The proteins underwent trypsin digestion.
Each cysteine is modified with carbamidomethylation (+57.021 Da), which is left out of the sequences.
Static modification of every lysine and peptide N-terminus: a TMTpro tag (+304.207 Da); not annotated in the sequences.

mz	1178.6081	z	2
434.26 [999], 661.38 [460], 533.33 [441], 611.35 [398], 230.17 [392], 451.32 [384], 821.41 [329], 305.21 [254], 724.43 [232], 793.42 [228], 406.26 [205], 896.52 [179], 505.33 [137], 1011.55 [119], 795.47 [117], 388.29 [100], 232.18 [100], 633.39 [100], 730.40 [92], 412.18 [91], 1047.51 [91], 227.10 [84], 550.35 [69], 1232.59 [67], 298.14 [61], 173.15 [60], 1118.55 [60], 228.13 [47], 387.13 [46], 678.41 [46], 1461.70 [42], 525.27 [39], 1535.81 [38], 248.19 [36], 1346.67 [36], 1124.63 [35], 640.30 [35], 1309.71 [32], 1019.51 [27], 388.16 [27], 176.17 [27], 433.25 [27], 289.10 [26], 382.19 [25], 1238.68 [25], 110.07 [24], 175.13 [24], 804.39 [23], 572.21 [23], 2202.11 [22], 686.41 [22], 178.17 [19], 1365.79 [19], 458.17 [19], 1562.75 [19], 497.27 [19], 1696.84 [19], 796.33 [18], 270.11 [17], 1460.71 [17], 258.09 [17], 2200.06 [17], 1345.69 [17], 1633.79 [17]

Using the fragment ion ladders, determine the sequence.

Converting the precursor at m/z 1178.6081 (2+) to neutral mass gives 2355.202 Da.

Start at 19.018 (water plus a proton) and follow the y series from the C-terminus:
y1 451.32: +432.30 = K(+304.21)
y2 611.35: +160.03 = C(+57.02)
y3 724.43: +113.08 = L/I
y4 795.47: +71.04 = A
y5 896.52: +101.05 = T
y6 1011.55: +115.03 = D
y7 1124.63: +113.08 = L/I
y8 1238.68: +114.05 = N
y9 1309.71: +71.03 = A
y11 1535.81: +226.10 = a gap that may be E + P (this step gives no order)
Going from the last y ion to the whole peptide (MH+): 820.40 = residues not identified by this step

Starting from a proton (1.007), the b series reads from the N-terminus:
b1 434.26: +433.25 = E with the terminal +304.21
b2 533.33: +99.07 = V
b3 661.38: +128.05 = Q
b4 821.41: +160.03 = C(+57.02)
b6 1047.51: +226.10 = a gap that may be E + P (this step gives no order)
b7 1118.55: +71.04 = A
b8 1232.59: +114.04 = N
b10 1460.71: +228.12 = a gap that may be D + L/I, or E + V (this step gives no order)

So far the sequence reads EVQC[226.10]ANLDTALCK, with masses in place of the unread parts. L = Leu or Ile.

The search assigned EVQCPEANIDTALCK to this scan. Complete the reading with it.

PE accounts for the 226.10 gap (calc. 226.095).
Calculated mass 2355.206 Da; observed 2355.202 Da.

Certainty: near certain
Assignments: 434.26 = b1 | 661.38 = b3 | 533.33 = b2 | 611.35 = y2 | 451.32 = y1 | 821.41 = b4 | 305.21 = whole tag | 724.43 = y3 | 793.42 = a4 | 406.26 = a1 | 896.52 = y5 | 505.33 = a2 | 1011.55 = y6 | 795.47 = y4 | 633.39 = a3 | 412.18 = internal-PEAN | 1047.51 = b6 | 227.10 = internal-PE | 1232.59 = b8 | 298.14 = internal-PEA | 1118.55 = b7 | 228.13 = internal-VQ | 387.13 = internal-CPE | 525.27 = internal-PEANI | 1535.81 = y11 | 1124.63 = y7 | 640.30 = internal-PEANID | 1309.71 = y9 | 1019.51 = a6 | 388.16 = internal-VQC | 289.10 = internal-QC | 1238.68 = y8 | 804.39 = b4-NH3 | 458.17 = internal-CPEA | 1460.71 = b10 | 258.09 = internal-CP